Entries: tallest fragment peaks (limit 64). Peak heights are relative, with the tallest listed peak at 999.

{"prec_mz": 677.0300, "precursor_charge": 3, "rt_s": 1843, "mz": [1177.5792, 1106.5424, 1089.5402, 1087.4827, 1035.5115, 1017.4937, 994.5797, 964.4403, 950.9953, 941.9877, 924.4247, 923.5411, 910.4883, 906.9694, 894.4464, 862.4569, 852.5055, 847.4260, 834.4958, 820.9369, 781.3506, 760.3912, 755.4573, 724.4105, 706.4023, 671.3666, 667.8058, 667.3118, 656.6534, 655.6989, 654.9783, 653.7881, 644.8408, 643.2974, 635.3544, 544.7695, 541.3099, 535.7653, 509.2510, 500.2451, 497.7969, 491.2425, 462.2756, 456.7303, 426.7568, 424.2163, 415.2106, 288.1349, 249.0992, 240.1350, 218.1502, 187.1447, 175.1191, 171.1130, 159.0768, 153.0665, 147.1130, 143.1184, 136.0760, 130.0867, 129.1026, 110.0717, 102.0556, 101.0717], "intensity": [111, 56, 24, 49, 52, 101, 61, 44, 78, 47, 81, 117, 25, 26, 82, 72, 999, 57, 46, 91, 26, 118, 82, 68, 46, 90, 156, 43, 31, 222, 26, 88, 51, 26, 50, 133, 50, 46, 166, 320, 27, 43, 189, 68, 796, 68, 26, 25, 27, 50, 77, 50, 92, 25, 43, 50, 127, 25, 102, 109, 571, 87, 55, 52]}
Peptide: KLM(+15.99)EEISTSAAPAARPAAAK, high, 99%
Modifications: oxidation on M3; Calculated mass: 2028.0674 Da; Precursor error: +0.4 ppm; Intensity explained: 71%; Observed mass: 2028.068 Da; Order not shown by the fragments: E4-I6, A13-A18
Ions assigned: 147.1130 y1 +K; 218.1502 y2 +A; 755.4573 y8; 852.5055 y9 +P; 426.7568 y9++; 923.5411 y10 +A; 462.2756 y10++; 994.5797 y11 +A; 497.7969 y11++; 541.3099 y12++ +S; 635.3544 y14++ +ST; 820.9369 y17++ +EEI; 894.4464 y18++ +M(+15.99); 950.9953 y19++ +L; 760.3912 b6; 847.4260 b7 +S; 424.2163 b7++; 1035.5115 b9 +TS; 1106.5424 b10 +A; 1177.5792 b11 +A; 941.9877 b19++; 129.1026 y1-H2O; 130.0867 y1-NH3; 862.4569 y18-CH4SO++; 415.2106 b7-H2O++; 1017.4937 b9-H2O; 509.2510 b9-H2O++; 544.7695 b10-H2O++; 655.6989 p-CH4SO+++; 159.0768 internal SA; 240.1350 internal AAP; 102.0556 immonium E

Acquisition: Species sampled: Homo sapiens. Sample conditions: strain: K562; material: nuclear fraction; extract: total protein; method: nanoLC-MS/MS Q Exactive Plus, data-dependent. Cleavage enzyme: trypsin. The spectra were recorded with HCD fragmentation.